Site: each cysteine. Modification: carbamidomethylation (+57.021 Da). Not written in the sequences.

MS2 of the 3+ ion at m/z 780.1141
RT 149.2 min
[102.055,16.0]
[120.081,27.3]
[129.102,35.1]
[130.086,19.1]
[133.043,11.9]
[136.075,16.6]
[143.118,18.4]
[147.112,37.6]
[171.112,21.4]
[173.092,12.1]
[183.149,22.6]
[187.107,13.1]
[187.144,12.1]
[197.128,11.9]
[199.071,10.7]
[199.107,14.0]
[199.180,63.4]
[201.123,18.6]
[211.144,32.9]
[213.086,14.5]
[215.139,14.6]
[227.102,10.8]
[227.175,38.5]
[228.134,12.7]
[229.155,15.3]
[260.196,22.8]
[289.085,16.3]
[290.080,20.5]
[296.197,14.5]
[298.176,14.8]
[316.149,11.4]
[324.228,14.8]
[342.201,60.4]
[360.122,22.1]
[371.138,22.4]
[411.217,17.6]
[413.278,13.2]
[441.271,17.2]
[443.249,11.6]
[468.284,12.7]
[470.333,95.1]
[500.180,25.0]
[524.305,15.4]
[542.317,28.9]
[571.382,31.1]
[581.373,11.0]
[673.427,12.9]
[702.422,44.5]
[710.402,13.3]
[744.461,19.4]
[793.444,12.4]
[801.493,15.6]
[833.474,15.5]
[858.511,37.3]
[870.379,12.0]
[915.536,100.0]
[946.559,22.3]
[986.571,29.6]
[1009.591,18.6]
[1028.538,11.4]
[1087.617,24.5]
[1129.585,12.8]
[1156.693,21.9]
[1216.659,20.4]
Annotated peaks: 102.055 imm. E, 129.102 y1-H2O, 130.086 y1-NH3, 143.118 int LG-CO, 147.112 y1, 171.112 int LG, 173.092 int TA, 183.149 int PL-CO, 187.144 y3++, 199.107 int TP, 199.180 a2, 201.123 int VT, 211.144 int PL, 227.175 b2, 260.196 y2, 298.176 int VTP, 316.149 int DVT, 324.228 int PLI, 342.201 b3, 413.278 a4, 441.271 b4, 468.284 int PLSLG, 470.333 y4, 524.305 b5-H2O, 542.317 b5, 571.382 y5, 702.422 y6, 801.493 y7, 858.511 y8, 915.536 y9, 986.571 y10, 1009.591 b10, 1087.617 y11, 1216.659 y12
Hits: {"LLDVTPLSLGIETAGGVMTPLIK": "99%"}
Elemental formula: C106H184N24O32S
Error: -1.0 ppm
Explained intensity: 68%
Cleavages seen: 17 of 22
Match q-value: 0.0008
Protein match: Heat shock-related 70 kDa protein 2 (HSPA2, P54652)
Precursor neutral mass: 2337.320 Da
Termini: one end was not made by the enzyme
Stretches of unproven order: P6-G10

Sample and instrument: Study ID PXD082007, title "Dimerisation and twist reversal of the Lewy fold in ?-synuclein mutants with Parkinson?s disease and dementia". Derived from Homo sapiens. Sarkosyl-insoluble pellets dissolved in hexafluoroisopropanol, dried, reduced/alkylated in urea, digested with Lys-C then trypsin, desalted on C18/Poros R3 stage tips; label-free LC-MS/MS on Q Exactive Plus Orbitrap. Experimental condition: material: brain; extract: sarkosyl-insoluble fraction; method: label-free LC-MS/MS, Q Exactive Plus. For digestion, trypsin was used. Ion dissociation was performed by HCD.